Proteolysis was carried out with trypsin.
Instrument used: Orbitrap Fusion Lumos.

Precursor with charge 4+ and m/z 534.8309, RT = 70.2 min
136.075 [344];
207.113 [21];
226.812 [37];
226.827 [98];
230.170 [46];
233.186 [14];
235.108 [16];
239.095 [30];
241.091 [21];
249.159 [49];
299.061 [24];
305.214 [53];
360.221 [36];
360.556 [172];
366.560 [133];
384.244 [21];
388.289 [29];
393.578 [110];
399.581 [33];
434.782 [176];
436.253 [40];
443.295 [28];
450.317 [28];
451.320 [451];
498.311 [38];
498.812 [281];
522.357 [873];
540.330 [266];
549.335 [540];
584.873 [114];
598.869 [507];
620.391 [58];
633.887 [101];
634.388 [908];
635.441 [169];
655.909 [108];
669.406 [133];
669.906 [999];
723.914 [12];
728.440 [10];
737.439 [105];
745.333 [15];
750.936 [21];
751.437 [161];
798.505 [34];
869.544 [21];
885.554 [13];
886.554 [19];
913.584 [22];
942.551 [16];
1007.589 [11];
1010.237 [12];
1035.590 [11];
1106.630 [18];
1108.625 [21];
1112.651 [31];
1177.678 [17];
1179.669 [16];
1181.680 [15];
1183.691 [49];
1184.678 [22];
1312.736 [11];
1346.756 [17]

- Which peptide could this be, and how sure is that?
  - (+304.21)-MK(+304.21)QTVAAYIAK(+304.21) (99%)

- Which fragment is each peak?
  451.320: y1 | 522.357: y2 | 635.441: y3 | 798.505: y4 | 869.544: y5 | 436.253: b1 | 434.782: b2++ | 498.812: b3++ | 549.335: b4++ | 598.869: b5++ | 634.388: b6++ | 669.906: b7++ | 751.437: b8++ | 540.330: b4-H2O++ | 207.113: internal-AY-CO | 235.108: internal-AY | 136.075: imm(Y) | 305.214: cleaved tag

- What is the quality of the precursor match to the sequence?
  The calculated value is m/z 534.8312, and the resulting error is -0.6 ppm.